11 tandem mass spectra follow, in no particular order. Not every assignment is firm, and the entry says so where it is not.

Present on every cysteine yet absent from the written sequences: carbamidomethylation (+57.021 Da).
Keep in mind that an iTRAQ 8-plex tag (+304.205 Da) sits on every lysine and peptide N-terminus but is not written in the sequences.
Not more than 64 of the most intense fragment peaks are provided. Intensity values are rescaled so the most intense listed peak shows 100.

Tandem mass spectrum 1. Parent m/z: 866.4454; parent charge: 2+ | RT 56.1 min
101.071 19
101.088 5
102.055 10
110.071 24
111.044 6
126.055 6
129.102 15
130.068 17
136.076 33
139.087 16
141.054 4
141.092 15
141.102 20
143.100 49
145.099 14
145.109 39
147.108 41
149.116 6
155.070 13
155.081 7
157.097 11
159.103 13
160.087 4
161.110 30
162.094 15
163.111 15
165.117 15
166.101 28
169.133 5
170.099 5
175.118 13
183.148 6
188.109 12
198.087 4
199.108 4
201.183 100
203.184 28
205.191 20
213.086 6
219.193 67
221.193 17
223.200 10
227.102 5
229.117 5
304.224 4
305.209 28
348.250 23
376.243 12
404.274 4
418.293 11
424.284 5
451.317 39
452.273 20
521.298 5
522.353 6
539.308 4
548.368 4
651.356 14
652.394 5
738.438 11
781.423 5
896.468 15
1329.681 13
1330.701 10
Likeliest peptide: FSLEDFS(ph)AK (85%)
Formula: C62[13C]14H119N16[15N]2O25P
Backbone bonds with an ion: 6 of 8
Order not fixed by the main ion series: E4-D5, F6-S7
Ions assigned: immonium E at 102.055; tag ion at 305.209; a1 at 424.284; y1 at 451.317; b1 at 452.273; b2-18 at 521.298; y2 at 522.353; b2 at 539.308; b3 at 652.394; y4-98 at 738.438; b5 at 896.468

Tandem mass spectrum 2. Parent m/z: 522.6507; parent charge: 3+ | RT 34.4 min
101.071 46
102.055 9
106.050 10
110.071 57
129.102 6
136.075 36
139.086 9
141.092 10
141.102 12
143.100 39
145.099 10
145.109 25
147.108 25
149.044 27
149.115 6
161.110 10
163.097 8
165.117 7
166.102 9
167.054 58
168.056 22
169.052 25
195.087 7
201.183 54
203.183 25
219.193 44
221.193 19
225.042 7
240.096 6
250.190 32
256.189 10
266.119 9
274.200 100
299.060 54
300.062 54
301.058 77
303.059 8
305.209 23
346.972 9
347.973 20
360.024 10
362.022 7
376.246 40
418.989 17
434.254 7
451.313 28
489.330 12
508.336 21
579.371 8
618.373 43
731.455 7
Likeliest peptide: AIELQQAGK (85%)
Formula: C55[13C]14H120N18[15N]2O20
Backbone bonds with an ion: 7 of 8
Organism: Drosophila melanogaster
Order not fixed by the main ion series: none
Ions assigned: immonium Q at 101.071; immonium E at 102.055; tag ion at 305.209; b1 at 376.246; y1 at 451.313; b2 at 489.330; y2 at 508.336; y3 at 579.371; b3 at 618.373; b4 at 731.455

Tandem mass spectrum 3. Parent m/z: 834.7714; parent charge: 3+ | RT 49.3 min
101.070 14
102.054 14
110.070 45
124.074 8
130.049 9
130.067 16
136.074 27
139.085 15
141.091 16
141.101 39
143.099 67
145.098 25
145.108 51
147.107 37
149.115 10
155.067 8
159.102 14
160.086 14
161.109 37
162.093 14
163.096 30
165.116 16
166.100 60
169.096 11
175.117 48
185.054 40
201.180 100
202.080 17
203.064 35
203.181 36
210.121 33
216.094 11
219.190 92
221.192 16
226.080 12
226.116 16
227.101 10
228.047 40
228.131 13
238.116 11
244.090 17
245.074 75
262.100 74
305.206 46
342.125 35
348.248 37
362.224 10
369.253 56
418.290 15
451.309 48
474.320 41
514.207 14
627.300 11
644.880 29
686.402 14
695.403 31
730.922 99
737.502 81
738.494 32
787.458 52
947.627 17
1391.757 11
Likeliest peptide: KPIPEDTALLNS(ph)SSVNE (35%); alternatively KPIPEDTALLNSS(ph)SVNE (30%); alternatively KPIPEDTALLNSSS(ph)VNE (20%)
The fragments leave the site open.
Organism: Drosophila melanogaster
Ions assigned for the first candidate: immonium E at 102.054; y1-18 at 130.049; y2-18 at 244.090; y2-17 at 245.074; y2 at 262.100; tag ion at 305.206; int PED at 342.125; b1^2+ at 369.253; b3^2+ at 474.320; int PEDTA at 514.207; b6^2+ at 644.880; b7-18^2+ at 686.402; b7^2+ at 695.403; b8^2+ at 730.922; b1 at 737.502; b9^2+ at 787.458

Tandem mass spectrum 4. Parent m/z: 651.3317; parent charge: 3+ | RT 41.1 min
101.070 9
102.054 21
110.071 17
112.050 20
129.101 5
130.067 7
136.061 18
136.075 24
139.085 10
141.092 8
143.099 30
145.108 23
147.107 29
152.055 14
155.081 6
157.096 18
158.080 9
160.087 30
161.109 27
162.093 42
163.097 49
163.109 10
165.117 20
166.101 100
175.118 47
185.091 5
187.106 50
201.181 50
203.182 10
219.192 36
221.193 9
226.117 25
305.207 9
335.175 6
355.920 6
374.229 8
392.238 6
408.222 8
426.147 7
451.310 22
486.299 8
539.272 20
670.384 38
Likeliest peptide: SM(ox)PPAS(ph)PTLPSPTIR (40%)
Ions assigned: y1 at 175.118; b1 at 392.238; y4 at 486.299; b2 at 539.272; y6 at 670.384

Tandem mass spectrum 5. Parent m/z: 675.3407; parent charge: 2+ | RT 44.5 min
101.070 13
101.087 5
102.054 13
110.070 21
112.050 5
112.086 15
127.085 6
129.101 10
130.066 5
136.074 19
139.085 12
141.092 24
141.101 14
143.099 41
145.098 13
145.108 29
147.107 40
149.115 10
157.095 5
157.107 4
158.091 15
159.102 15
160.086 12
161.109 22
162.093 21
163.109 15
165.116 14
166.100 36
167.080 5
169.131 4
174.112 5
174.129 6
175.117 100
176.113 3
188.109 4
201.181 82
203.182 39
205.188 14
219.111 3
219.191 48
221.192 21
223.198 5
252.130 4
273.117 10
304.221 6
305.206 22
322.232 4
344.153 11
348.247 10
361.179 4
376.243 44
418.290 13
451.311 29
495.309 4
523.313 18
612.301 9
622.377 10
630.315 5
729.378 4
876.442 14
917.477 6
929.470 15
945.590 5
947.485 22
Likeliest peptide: AFVS(ph)SLADR (35%); alternatively AFVSS(ph)LADR (20%)
The fragments leave the site open.
Ions assigned for the first candidate: immonium R-17 at 112.086; y1-18 at 157.107; y1-17 at 158.091; y1 at 175.117; y2-17 at 273.117; y3-17 at 344.153; y3 at 361.179; b1 at 376.243; b2 at 523.313; b3 at 622.377; y6-98 at 630.315; y7-98 at 729.378; y8-98 at 876.442

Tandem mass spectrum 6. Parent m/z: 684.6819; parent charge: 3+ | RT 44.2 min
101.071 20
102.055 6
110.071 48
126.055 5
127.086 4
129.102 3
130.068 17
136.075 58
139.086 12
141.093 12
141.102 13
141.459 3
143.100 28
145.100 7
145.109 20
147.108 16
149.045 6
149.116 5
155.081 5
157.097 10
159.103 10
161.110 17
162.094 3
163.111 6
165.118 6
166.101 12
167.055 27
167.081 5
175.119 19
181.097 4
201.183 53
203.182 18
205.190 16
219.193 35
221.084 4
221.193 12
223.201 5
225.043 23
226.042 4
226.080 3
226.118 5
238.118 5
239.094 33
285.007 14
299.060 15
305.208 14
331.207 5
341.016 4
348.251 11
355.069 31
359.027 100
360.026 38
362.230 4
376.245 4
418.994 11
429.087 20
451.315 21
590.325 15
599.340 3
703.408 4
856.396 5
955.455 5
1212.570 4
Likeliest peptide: GYSEDLQDHISTLNR (45%)
Ions assigned: immonium Q at 101.071; immonium E at 102.055; immonium H at 110.071; immonium Y at 136.075; y1 at 175.119; b1 at 362.230; y5 at 590.325; y6 at 703.408; b5 at 856.396; b8 at 1212.570

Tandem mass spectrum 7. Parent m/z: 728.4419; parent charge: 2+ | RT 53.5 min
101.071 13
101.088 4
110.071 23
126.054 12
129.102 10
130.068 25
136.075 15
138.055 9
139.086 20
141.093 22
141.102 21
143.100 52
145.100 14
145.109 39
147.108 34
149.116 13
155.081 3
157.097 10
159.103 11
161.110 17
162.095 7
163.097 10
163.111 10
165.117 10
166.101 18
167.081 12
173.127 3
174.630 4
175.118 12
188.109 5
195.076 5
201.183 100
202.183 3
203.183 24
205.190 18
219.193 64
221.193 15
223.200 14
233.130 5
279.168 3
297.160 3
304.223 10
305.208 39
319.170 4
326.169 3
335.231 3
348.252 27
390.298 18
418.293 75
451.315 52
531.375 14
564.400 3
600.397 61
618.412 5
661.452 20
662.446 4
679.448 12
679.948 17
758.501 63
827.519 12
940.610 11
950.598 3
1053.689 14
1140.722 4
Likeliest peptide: LLS(ph)PPIK (90%)
Formula: C51[13C]14H115N14[15N]2O18P
Backbone bonds with an ion: 6 of 6
Order not fixed by the main ion series: none
Ions assigned: tag ion at 305.208; a1 at 390.298; b1 at 418.293; y1 at 451.315; b2 at 531.375; y2 at 564.400; b3-98 at 600.397; y3 at 661.452; prec-98^2+ at 679.448; prec-98^2+ M+1 at 679.948; y4 at 758.501; y5-98 at 827.519; y6-98 at 940.610

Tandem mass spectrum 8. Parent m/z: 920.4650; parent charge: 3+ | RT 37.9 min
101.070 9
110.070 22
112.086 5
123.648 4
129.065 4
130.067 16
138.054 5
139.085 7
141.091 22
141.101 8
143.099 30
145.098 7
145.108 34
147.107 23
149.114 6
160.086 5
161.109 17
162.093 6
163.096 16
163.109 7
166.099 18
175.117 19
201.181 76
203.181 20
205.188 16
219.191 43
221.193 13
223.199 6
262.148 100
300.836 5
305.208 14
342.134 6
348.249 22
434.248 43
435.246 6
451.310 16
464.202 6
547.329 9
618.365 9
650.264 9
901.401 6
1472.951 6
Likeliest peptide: ELAGGS(ph)AQKSELHLGESDSR (55%); alternatively ELAGGSAQKS(ph)ELHLGESDSR (35%)
The fragments leave the site open.
Organism: Drosophila melanogaster
Ions assigned for the first candidate: immonium Q at 101.070; immonium H at 110.070; immonium R-17 at 112.086; y1 at 175.117; y2 at 262.148; tag ion at 305.208; b1 at 434.248; y4 at 464.202; b2 at 547.329; b3 at 618.365; y6 at 650.264

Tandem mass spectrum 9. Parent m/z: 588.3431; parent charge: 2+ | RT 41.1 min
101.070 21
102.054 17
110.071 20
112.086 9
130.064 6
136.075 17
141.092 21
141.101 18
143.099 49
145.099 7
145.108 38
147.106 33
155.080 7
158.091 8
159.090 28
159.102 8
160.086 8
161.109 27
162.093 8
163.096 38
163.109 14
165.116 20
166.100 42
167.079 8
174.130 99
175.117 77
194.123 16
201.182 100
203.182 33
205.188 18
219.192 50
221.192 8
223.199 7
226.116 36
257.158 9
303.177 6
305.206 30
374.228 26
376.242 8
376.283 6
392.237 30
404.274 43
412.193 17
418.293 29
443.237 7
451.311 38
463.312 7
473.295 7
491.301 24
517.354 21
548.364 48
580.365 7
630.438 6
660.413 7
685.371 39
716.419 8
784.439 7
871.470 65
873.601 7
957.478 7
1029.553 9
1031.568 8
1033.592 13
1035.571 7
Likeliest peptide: SVPQWVR (80%)
Ions assigned: immonium Q at 101.070; immonium R-17 at 112.086; y1-17 at 158.091; immonium W at 159.090; y1 at 175.117; y2-17 at 257.158; b1 at 392.237; y3-17 at 443.237; a2 at 463.312; b2-18 at 473.295; y5 at 685.371; b4 at 716.419; y6 at 784.439

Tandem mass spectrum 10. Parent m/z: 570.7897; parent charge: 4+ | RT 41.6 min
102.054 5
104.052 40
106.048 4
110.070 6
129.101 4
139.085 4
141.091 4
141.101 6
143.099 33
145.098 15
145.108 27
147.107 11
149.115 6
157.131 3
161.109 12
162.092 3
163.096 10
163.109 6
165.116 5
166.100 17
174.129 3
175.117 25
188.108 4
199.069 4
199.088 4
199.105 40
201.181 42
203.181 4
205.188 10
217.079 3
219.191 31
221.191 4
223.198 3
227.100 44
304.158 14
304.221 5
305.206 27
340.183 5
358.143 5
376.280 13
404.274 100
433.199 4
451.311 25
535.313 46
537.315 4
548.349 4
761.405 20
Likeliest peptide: VMPEIASES(ph)SKEER (40%); alternatively VMPEIAS(ph)ESSKEER (20%); alternatively VMPEIASESS(ph)KEER (15%)
The fragments leave the site open.
Ions assigned for the first candidate: immonium E at 102.054; immonium M at 104.052; y1 at 175.117; y2 at 304.158; tag ion at 305.206; int PEI at 340.183; a1 at 376.280; b1 at 404.274; y3 at 433.199; b2 at 535.313; b4 at 761.405

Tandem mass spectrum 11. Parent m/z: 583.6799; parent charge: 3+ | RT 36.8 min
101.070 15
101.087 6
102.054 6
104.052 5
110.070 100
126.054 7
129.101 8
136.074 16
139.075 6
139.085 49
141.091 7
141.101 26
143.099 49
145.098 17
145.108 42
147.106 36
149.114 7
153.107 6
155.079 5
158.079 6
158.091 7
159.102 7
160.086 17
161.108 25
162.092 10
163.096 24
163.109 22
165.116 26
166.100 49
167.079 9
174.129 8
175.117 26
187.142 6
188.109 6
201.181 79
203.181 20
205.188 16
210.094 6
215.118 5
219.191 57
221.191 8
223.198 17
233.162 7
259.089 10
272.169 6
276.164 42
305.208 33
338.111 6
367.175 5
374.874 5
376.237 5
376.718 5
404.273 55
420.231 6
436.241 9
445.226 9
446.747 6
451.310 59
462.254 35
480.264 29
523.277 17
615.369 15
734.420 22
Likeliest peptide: VPGGHSAFLQK (45%)
Ions assigned: immonium Q at 101.070; immonium H at 110.070; tag ion at 305.208; b5^2+ at 376.718; b1 at 404.273; b6^2+ at 420.231; b7-18^2+ at 446.747; y1 at 451.310; b4 at 615.369; b5-18 at 734.420

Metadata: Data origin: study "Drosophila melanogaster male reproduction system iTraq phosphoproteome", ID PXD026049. Material from Drosophila melanogaster was analysed. Male reproductive systems (testis, accessory gland, ejaculatory duct and bulb) dissected; proteins extracted, digested, iTRAQ-labelled, phosphopeptides enriched with TiO2; LC-MS/MS on Q Exactive HF. Recorded for this sample: material: male reproductive system (testis, accessory gland, ejaculatory duct, ejaculatory bulb); extract: TiO2 phosphopeptide enrichment; mixed conditions: Wolbachia wMel-infected and uninfected males, 3 replicates each. Digestion protease: trypsin. Acquisition details: instrument Q Exactive HF, fragmentation HCD.